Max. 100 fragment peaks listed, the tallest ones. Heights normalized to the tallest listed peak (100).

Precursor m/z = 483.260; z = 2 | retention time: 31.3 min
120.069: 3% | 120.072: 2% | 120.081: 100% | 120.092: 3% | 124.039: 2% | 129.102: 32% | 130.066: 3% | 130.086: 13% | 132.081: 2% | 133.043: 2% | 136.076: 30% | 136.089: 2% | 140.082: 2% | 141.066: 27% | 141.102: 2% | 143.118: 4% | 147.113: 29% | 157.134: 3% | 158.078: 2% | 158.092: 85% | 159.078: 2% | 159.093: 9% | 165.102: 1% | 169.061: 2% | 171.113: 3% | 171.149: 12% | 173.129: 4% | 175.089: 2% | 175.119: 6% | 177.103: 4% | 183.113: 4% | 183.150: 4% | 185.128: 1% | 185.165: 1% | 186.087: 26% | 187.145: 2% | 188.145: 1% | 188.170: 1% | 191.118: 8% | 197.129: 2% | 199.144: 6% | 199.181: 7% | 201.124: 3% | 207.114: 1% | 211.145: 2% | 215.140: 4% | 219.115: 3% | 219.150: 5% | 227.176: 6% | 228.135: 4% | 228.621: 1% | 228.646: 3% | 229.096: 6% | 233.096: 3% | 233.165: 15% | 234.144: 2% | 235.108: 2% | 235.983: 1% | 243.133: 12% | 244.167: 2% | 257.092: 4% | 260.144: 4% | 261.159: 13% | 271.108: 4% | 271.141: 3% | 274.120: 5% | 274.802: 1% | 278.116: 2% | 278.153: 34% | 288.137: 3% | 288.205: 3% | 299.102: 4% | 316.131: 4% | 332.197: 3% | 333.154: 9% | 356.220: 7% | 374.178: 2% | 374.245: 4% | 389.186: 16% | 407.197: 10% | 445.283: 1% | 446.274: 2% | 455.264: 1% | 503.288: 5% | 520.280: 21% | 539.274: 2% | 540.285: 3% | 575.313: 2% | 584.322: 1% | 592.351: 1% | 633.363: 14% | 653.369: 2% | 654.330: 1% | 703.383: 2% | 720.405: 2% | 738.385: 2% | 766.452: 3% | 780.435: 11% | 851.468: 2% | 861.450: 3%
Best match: NAFIIEMK (very high)
PTMs: none | Intensity explained: 67% | Precursor neutral mass: 964.505 Da | Order taken from the database: none
Fragment assignments: 120.081 is F immonium; 129.102 is y1-H2O+; 130.086 is y1-NH3+; 147.113 is y1+; 158.092 is a2+; 169.061 is b2-NH3+; 186.087 is b2+; 191.118 is internal AF-CO; 199.181 is internal II-CO; 215.140 is internal IE-CO; 219.115 is internal AF; 227.176 is internal II; 233.165 is internal FI-CO; 243.133 is internal IE; 260.144 is y2-H2O+; 261.159 is internal FI; 278.153 is y2+; 316.131 is b3-NH3+; 332.197 is internal AFI; 333.154 is b3+; 356.220 is internal IIE; 374.245 is internal FII; 389.186 is y3-H2O+; 407.197 is y3+; 445.283 is internal AFII; 503.288 is internal FIIE; 520.280 is y4+; 633.363 is y5+; 780.435 is y6+; 851.468 is y7+

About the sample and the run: Proteins were proteolysed with trypsin. The mass spectrometer used was Q Exactive HF, with HCD as the fragmentation method.